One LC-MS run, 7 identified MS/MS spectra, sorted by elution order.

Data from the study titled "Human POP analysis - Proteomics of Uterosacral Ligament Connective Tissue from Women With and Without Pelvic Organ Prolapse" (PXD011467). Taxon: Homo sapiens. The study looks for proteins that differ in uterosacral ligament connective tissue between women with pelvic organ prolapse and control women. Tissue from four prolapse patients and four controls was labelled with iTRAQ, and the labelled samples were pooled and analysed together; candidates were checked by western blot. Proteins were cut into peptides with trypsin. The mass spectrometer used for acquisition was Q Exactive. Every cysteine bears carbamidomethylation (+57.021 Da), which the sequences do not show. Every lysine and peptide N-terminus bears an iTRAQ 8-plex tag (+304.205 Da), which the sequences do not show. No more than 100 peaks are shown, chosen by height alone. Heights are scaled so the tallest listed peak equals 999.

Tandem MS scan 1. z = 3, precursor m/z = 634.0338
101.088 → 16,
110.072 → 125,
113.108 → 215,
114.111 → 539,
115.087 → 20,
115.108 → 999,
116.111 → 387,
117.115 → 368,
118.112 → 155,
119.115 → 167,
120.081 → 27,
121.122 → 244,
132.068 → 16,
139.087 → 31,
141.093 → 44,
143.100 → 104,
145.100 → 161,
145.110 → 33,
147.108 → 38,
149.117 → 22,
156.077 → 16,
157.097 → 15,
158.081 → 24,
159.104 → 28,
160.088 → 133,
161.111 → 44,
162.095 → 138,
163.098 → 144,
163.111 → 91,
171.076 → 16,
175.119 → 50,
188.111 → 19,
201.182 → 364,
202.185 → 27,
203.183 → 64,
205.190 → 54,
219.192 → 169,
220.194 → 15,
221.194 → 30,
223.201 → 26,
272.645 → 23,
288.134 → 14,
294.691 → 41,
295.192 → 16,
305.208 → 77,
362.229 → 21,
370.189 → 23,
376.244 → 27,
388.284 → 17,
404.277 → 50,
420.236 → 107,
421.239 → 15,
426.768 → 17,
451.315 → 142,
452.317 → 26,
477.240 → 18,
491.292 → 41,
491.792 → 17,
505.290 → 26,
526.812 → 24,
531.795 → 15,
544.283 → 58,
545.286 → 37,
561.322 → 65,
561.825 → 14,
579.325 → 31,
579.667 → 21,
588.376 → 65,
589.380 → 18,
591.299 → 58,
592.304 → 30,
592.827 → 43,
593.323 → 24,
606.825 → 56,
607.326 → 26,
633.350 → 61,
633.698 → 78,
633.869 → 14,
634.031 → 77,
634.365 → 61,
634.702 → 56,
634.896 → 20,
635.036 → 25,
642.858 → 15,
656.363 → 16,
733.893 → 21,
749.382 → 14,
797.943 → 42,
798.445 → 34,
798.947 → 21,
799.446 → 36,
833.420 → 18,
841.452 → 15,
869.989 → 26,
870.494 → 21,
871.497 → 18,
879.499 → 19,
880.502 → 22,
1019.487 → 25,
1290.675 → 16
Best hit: DKEACVHK isolated at M+1, probability 0.99
Fragment assignments: 451.315 [y1+] | 588.376 [y2+] | 294.691 [y2++] | 420.236 [b1+] | 426.768 [b2++] | 491.292 [b3++] | 526.812 [b4++] | 606.825 [b5++] | 656.363 [b6++] | 633.698 [precursor+++] | 110.072 [immonium H] | 305.208 [tag ion] | 113.108 [reporter] | 114.111 [reporter] | 115.108 [reporter] | 116.111 [reporter] | 117.115 [reporter] | 118.112 [reporter] | 119.115 [reporter] | 121.122 [reporter] | 295.192 [y2++ iso1] | 421.239 [b1+ iso1] | 452.317 [y1+ iso1] | 491.792 [b3++ iso1] | 589.380 [y2+ iso1] | 607.326 [b5++ iso1] | 634.031 [precursor+++ iso1] | 634.365 [precursor+++ iso2] | 634.702 [precursor+++ iso3]

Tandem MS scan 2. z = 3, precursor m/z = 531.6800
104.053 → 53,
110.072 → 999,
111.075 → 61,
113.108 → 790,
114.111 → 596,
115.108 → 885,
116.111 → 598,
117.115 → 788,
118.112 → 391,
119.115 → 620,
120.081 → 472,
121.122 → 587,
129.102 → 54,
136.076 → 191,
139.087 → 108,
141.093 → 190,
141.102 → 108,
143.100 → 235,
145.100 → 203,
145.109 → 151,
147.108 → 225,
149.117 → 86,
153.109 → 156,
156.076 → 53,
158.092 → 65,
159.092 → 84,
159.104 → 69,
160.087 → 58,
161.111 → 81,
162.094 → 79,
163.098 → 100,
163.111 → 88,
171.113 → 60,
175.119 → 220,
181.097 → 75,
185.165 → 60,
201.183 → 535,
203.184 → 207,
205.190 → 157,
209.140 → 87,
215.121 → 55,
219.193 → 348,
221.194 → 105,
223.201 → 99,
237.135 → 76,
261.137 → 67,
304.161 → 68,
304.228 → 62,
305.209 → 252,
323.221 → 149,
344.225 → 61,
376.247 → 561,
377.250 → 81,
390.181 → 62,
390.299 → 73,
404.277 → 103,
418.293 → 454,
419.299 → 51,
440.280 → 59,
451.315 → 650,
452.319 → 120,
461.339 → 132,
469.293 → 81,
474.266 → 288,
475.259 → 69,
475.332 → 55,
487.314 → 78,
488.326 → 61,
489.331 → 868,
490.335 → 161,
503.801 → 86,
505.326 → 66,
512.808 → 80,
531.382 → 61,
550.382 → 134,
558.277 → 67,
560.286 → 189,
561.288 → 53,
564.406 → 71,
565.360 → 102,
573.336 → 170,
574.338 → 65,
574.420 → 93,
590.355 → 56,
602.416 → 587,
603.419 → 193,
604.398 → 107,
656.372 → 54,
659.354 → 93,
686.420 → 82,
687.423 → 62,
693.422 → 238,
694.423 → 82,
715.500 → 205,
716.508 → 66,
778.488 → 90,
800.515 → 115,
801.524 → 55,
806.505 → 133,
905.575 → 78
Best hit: LFAGLVHVK isolated at M+1, probability 0.99
Fragment assignments: 451.315 [y1+] | 550.382 [y2+] | 344.225 [y3++] | 418.293 [b1+] | 565.360 [b2+] | 693.422 [b4+] | 806.505 [b5+] | 905.575 [b6+] | 512.808 [b7-H2O++] | 390.299 [a1+] | 110.072 [immonium H] | 305.209 [tag ion] | 113.108 [reporter] | 114.111 [reporter] | 115.108 [reporter] | 116.111 [reporter] | 117.115 [reporter] | 118.112 [reporter] | 119.115 [reporter] | 121.122 [reporter] | 111.075 [immonium H iso1] | 419.299 [b1+ iso1] | 452.319 [y1+ iso1] | 694.423 [b4+ iso1]

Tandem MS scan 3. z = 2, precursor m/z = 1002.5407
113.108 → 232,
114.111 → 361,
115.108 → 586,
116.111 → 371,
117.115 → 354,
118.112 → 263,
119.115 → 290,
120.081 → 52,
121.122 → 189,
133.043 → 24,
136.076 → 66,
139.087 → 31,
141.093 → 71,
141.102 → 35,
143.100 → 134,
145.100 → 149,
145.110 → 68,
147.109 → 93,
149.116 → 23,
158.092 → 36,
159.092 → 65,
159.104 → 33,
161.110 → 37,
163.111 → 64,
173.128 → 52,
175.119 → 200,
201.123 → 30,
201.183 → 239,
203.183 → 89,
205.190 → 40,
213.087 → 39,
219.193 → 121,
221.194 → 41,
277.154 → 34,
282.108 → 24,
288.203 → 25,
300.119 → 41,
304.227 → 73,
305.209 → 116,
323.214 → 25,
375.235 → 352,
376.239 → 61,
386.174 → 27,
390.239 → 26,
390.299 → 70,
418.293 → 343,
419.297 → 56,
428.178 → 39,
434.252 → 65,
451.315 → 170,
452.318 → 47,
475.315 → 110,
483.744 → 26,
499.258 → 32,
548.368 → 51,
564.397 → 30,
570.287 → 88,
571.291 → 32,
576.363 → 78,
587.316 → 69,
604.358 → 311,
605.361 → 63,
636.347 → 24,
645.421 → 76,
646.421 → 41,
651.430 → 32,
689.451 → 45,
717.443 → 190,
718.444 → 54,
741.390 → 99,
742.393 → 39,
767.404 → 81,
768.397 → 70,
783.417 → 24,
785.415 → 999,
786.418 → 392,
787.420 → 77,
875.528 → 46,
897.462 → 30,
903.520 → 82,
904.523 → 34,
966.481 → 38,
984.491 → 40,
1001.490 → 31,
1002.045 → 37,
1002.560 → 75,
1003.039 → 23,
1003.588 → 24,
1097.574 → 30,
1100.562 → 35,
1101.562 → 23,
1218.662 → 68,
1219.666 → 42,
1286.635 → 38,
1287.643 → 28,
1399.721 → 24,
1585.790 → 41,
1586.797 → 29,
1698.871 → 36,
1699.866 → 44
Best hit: LGELWVTDPTPDSLR isolated at M+1, probability 0.99
Fragment assignments: 175.119 [y1+] | 288.203 [y2+] | 375.235 [y3+] | 587.316 [y5+] | 785.415 [y7+] | 1100.562 [y10+] | 1286.635 [y11+] | 1399.721 [y12+] | 1585.790 [y14+] | 418.293 [b1+] | 475.315 [b2+] | 604.358 [b3+] | 717.443 [b4+] | 903.520 [b5+] | 1218.662 [b8+] | 158.092 [y1-NH3+] | 570.287 [y5-NH3+] | 767.404 [y7-H2O+] | 768.397 [y7-NH3+] | 390.299 [a1+] | 576.363 [a3+] | 689.451 [a4+] | 875.528 [a5+] | 1002.045 [precursor++] | 173.128 [internal VT-CO] | 201.123 [internal VT] | 213.087 [internal DP] | 282.108 [internal PDS-H2O] | 300.119 [internal PDS] | 159.092 [immonium W] | 113.108 [reporter] | 114.111 [reporter] | 115.108 [reporter] | 116.111 [reporter] | 117.115 [reporter] | 118.112 [reporter] | 119.115 [reporter] | 121.122 [reporter] | 376.239 [y3+ iso1] | 419.297 [b1+ iso1] | 571.291 [y5-NH3+ iso1] | 605.361 [b3+ iso1] | 718.444 [b4+ iso1] | 786.418 [y7+ iso1] | 787.420 [y7+ iso2] | 904.523 [b5+ iso1] | 1101.562 [y10+ iso1] | 1219.666 [b8+ iso1] | 1287.643 [y11+ iso1] | 1586.797 [y14+ iso1]

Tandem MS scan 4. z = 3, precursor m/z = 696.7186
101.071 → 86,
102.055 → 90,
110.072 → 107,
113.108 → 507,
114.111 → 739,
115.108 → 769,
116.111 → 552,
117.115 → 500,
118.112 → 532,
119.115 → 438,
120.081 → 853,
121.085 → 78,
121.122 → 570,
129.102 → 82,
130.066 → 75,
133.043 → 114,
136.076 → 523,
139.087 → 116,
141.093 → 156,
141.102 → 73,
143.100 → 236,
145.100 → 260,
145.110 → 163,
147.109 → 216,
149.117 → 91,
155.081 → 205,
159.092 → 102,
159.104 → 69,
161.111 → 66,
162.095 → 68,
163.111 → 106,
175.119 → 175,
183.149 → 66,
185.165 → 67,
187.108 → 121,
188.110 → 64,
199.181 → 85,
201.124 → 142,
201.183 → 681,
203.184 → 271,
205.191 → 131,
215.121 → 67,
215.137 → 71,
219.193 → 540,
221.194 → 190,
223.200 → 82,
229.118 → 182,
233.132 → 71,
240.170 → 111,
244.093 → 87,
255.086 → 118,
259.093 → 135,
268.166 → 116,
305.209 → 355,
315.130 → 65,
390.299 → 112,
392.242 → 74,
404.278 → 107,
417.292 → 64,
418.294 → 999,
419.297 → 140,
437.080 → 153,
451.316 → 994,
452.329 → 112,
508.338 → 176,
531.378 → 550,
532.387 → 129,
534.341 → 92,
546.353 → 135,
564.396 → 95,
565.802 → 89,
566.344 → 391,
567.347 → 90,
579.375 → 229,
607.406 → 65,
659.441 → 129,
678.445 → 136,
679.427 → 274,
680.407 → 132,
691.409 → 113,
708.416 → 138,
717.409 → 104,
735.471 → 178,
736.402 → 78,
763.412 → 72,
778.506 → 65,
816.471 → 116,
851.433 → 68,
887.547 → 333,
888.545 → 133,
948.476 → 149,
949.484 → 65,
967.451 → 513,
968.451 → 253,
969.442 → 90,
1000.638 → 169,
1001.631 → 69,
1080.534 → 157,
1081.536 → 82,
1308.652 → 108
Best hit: LLFGIQYPDSDVLFR isolated at M+1, probability 0.98
Fragment assignments: 175.119 [y1+] | 534.341 [y4+] | 736.402 [y6+] | 851.433 [y7+] | 948.476 [y8+] | 418.294 [b1+] | 531.378 [b2+] | 678.445 [b3+] | 735.471 [b4+] | 390.299 [a1+] | 101.071 [immonium Q] | 136.076 [immonium Y] | 113.108 [reporter] | 114.111 [reporter] | 115.108 [reporter] | 116.111 [reporter] | 117.115 [reporter] | 118.112 [reporter] | 119.115 [reporter] | 121.122 [reporter] | 419.297 [b1+ iso1] | 949.484 [y8+ iso1]

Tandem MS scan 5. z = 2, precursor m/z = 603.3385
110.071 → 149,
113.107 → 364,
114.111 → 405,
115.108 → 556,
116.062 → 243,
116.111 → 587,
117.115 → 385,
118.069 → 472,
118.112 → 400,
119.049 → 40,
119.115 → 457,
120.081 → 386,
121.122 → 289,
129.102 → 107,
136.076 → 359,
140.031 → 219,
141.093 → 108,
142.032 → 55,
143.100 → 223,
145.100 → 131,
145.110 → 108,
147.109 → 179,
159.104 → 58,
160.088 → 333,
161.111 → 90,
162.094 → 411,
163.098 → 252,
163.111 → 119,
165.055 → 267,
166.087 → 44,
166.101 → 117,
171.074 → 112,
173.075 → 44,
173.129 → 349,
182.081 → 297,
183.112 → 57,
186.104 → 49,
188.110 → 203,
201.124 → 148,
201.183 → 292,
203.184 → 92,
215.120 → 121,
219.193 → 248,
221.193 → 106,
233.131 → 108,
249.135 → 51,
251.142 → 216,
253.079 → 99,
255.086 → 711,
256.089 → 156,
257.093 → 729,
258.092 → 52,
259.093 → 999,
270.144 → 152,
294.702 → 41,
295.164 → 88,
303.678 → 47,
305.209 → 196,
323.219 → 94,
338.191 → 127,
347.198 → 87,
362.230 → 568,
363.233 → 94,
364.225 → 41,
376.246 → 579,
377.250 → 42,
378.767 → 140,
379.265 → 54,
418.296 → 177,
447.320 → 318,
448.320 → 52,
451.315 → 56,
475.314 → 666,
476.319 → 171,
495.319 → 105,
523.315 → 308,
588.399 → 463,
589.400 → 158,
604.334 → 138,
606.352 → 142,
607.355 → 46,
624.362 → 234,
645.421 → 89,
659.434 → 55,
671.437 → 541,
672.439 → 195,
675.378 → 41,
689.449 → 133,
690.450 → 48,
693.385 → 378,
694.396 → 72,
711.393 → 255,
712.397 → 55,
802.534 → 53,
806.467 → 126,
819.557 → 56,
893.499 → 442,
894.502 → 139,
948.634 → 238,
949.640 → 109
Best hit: AFTSLSLY, probability 0.99
Fragment assignments: 182.081 [y1+] | 295.164 [y2+] | 376.246 [b1+] | 523.315 [b2+] | 624.362 [b3+] | 711.393 [b4+] | 606.352 [b3-H2O+] | 693.385 [b4-H2O+] | 806.467 [b5-H2O+] | 893.499 [b6-H2O+] | 495.319 [a2+] | 136.076 [immonium Y] | 305.209 [tag ion] | 113.107 [reporter] | 114.111 [reporter] | 115.108 [reporter] | 116.111 [reporter] | 117.115 [reporter] | 118.112 [reporter] | 119.115 [reporter] | 121.122 [reporter] | 377.250 [b1+ iso1] | 607.355 [b3-H2O+ iso1] | 712.397 [b4+ iso1] | 894.502 [b6-H2O+ iso1]

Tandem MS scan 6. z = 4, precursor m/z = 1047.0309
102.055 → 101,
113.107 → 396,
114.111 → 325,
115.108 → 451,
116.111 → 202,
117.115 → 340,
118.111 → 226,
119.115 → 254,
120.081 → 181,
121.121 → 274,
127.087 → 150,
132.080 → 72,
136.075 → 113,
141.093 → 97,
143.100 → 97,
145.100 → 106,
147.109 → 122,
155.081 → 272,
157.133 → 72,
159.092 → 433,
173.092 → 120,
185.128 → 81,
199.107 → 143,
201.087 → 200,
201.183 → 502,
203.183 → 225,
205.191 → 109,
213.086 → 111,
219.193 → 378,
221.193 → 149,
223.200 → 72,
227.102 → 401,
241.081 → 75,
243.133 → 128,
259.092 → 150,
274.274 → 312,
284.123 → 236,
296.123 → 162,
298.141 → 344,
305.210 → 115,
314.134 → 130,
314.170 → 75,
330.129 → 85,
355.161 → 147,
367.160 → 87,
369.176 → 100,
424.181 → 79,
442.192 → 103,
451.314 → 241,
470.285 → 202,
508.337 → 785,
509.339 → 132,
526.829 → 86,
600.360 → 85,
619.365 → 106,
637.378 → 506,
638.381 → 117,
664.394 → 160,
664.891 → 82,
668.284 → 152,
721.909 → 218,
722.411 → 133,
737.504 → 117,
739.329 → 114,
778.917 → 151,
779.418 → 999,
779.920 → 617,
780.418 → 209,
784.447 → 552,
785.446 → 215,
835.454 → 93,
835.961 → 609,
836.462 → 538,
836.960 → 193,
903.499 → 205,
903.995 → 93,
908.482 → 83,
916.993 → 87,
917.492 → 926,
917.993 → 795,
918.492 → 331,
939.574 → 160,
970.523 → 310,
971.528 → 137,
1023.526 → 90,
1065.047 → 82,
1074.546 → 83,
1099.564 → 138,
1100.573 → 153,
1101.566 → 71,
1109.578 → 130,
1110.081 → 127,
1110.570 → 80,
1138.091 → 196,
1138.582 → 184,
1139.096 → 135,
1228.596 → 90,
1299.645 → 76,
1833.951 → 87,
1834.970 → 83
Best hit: KSDLFQDDLYPDTAGPEAALEAEEWFEGK isolated at M+1, probability 0.99
Fragment assignments: 451.314 [y1+] | 508.337 [y2+] | 637.378 [y3+] | 784.447 [y4+] | 970.523 [y5+] | 1099.564 [y6+] | 1228.596 [y7+] | 1299.645 [y8+] | 737.504 [b1+] | 939.574 [b3+] | 470.285 [b3++] | 526.829 [b4++] | 600.360 [b5++] | 664.394 [b6++] | 721.909 [b7++] | 779.418 [b8++] | 835.961 [b9++] | 1833.951 [b10+] | 917.492 [b10++] | 1023.526 [b12++] | 1109.578 [b14++] | 1138.091 [b15++] | 619.365 [y3-H2O+] | 908.482 [b10-H2O++] | 1065.047 [b13-H2O++] | 1100.573 [b14-H2O++] | 127.087 [internal GP-CO] | 155.081 [internal GP] | 157.133 [internal AL-CO] | 173.092 [internal TA] | 185.128 [internal AL] | 199.107 [internal PE-CO] | 201.087 [internal EA] | 213.086 [internal PD] | 227.102 [internal PE] | 241.081 [internal EE-H2O] | 243.133 [internal LE] | 259.092 [internal EE] | 284.123 [internal GPE] | 296.123 [internal PDT-H2O] | 314.134 [internal PDT] | 314.170 [internal ALE] | 330.129 [internal EAE] | 355.161 [internal AGPE] | 369.176 [internal PEAA] | 442.192 [internal PDTAG] | 102.055 [immonium E] | 136.075 [immonium Y] | 159.092 [immonium W] | 305.210 [tag ion] | 113.107 [reporter] | 114.111 [reporter] | 115.108 [reporter] | 116.111 [reporter] | 117.115 [reporter] | 118.111 [reporter] | 119.115 [reporter] | 121.121 [reporter] | 509.339 [y2+ iso1] | 638.381 [y3+ iso1] | 664.891 [b6++ iso1] | 722.411 [b7++ iso1] | 779.920 [b8++ iso1] | 780.418 [b8++ iso2] | 785.446 [y4+ iso1] | 836.462 [b9++ iso1] | 836.960 [b9++ iso2] | 917.993 [b10++ iso1] | 918.492 [b10++ iso2] | 971.528 [y5+ iso1] | 1110.081 [b14++ iso1]

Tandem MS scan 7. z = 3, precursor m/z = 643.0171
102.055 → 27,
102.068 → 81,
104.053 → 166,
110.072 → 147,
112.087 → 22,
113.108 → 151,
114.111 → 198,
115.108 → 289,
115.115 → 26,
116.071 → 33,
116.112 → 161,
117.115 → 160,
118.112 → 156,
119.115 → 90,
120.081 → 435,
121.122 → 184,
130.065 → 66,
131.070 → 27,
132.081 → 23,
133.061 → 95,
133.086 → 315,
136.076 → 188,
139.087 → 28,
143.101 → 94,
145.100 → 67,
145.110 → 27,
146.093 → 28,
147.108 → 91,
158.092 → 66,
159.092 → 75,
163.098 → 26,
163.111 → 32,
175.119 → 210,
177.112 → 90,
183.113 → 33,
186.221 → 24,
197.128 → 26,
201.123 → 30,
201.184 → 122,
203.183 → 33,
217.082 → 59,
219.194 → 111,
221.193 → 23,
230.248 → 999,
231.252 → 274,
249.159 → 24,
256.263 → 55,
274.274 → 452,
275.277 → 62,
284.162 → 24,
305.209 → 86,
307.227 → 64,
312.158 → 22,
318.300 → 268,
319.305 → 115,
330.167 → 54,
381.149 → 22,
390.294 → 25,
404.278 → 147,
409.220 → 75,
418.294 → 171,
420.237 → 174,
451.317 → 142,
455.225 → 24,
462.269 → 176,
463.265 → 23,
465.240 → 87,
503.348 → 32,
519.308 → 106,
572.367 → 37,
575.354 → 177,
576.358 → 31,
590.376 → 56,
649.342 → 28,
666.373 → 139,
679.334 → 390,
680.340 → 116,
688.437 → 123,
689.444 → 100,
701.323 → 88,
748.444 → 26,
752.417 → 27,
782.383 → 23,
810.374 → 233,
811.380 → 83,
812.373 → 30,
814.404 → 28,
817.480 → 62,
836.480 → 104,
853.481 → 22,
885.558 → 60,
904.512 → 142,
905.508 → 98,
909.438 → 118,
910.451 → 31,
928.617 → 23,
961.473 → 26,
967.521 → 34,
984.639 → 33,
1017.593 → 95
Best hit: CVDMVISELISTVR isolated at M+1, probability 0.99
Fragment assignments: 175.119 [y1+] | 462.269 [y4+] | 575.354 [y5+] | 688.437 [y6+] | 817.480 [y7+] | 904.512 [y8+] | 1017.593 [y9+] | 465.240 [b1+] | 679.334 [b3+] | 810.374 [b4+] | 909.438 [b5+] | 158.092 [y1-NH3+] | 782.383 [a4+] | 312.158 [internal ISE-H2O] | 330.167 [internal ISE] | 102.055 [immonium E] | 104.053 [immonium M] | 112.087 [immonium R-NH3] | 113.108 [reporter] | 114.111 [reporter] | 115.108 [reporter] | 115.115 [reporter] | 116.112 [reporter] | 117.115 [reporter] | 118.112 [reporter] | 119.115 [reporter] | 121.122 [reporter] | 576.358 [y5+ iso1] | 680.340 [b3+ iso1] | 689.444 [y6+ iso1] | 811.380 [b4+ iso1] | 905.508 [y8+ iso1]